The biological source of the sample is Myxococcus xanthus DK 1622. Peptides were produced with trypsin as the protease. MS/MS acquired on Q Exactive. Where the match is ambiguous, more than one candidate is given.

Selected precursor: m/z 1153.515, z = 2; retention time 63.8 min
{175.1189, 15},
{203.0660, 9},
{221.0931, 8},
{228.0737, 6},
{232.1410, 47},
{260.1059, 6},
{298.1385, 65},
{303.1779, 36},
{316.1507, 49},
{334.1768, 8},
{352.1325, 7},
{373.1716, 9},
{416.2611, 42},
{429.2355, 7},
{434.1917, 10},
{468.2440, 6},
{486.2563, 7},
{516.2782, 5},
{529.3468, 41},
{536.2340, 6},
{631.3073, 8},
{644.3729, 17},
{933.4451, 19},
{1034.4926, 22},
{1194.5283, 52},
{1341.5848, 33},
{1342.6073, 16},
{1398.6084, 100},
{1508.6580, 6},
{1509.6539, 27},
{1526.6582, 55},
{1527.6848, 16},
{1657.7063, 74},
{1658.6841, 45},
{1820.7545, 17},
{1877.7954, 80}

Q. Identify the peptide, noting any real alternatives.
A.
1. DSLIGYMQGFC(+57.02)TC(+57.02)EDILAGR - firm, 99%

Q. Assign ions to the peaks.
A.
175.1189  y1
203.0660  b2
221.0931  int(GY)
232.1410  y2
260.1059  int(MQ)
298.1385  b3-H2O
303.1779  y3
316.1507  b3
334.1768  int(IGY)
352.1325  int(GYM)
416.2611  y4
429.2355  b4
468.2440  b5-H2O
486.2563  b5
529.3468  y5
631.3073  b6-H2O
644.3729  y6
933.4451  y8
1034.4926  y9
1194.5283  y10
1341.5848  y11
1398.6084  y12
1508.6580  y13-H2O
1509.6539  y13-NH3
1526.6582  y13
1657.7063  y14
1820.7545  y15
1877.7954  y16